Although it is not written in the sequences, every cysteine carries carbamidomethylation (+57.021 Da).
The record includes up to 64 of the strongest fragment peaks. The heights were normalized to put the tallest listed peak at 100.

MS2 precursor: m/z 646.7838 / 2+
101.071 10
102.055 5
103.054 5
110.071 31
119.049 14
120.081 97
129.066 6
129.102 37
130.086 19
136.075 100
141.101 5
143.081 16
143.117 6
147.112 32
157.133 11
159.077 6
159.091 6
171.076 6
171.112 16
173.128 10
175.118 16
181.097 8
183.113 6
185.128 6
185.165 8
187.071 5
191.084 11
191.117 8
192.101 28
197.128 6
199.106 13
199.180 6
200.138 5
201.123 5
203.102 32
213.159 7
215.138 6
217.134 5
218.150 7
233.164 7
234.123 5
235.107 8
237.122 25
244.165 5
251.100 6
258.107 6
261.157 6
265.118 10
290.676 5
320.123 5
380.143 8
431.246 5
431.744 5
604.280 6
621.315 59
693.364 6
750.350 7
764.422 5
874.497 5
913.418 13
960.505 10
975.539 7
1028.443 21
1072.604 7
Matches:
  YTDYEPMFAR: 99%
Modifications: none
Molecular formula: C59H81N13O18S
Intensity explained: 41%
Measured neutral mass: 1291.553 Da
Residues the ladder does not order: Y1-T2, P6-A9
Peak identities:
175.12  y1
621.32  y5
750.35  y6
913.42  y7
1028.44  y8
265.12  b2
380.14  b3
237.12  a2
102.06  immonium E
120.08  immonium F
136.08  immonium Y

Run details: The digest was prepared with trypsin. Instrument | Q Exactive. These are deconvoluted peaks, so an ion of higher charge, the precursor included, can appear at its 1+ m/z.